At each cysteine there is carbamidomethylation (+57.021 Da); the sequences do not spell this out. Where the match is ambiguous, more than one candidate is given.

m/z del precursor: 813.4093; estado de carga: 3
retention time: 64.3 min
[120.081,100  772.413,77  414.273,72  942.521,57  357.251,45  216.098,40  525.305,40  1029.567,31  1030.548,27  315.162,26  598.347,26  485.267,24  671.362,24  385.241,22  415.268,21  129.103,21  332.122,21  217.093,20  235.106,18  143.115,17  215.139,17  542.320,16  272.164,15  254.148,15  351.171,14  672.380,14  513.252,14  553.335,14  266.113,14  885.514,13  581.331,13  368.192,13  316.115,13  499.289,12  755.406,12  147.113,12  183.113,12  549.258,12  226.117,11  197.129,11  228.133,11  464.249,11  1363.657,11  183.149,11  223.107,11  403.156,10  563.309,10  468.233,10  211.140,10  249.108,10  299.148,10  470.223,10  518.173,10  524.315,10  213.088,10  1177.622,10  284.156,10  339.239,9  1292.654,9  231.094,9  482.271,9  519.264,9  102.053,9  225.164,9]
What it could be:
  LGITNVFSDEADFSGITEQGPLK 98%
Theoretical neutral mass: 2437.2013 Da
Mass error: +2.0 ppm
Intensity explained: 58%
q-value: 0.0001
Order taken from the database: L1-T4, F7-F13, P21-L22
Fragment ions: 147.113 is y1, 357.251 is y3, 414.273 is y4, 542.320 is y5, 671.362 is y6, 772.413 is y7, 885.514 is y8, 942.521 is y9, 1029.567 is y10, 385.241 is b4, 499.289 is b5, 598.347 is b6, 129.103 is y1-H2O, 339.239 is y3-H2O, 525.305 is y5-NH3, 755.406 is y7-NH3, 581.331 is b6-NH3, 143.115 is a2, 197.129 is int IT-H2O, 215.139 is int IT, 216.098 is int TN, 235.106 is int FS, 316.115 is int DEA, 120.081 is imm F

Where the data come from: The sample comes from Oryctolagus cuniculus. Conditions of this sample: strain: paternal line R; material: seminal plasma; extract: 1D SDS-PAGE gel slices, in-gel trypsin digest. Digestion protease: trypsin. Data acquired on TripleTOF 5600.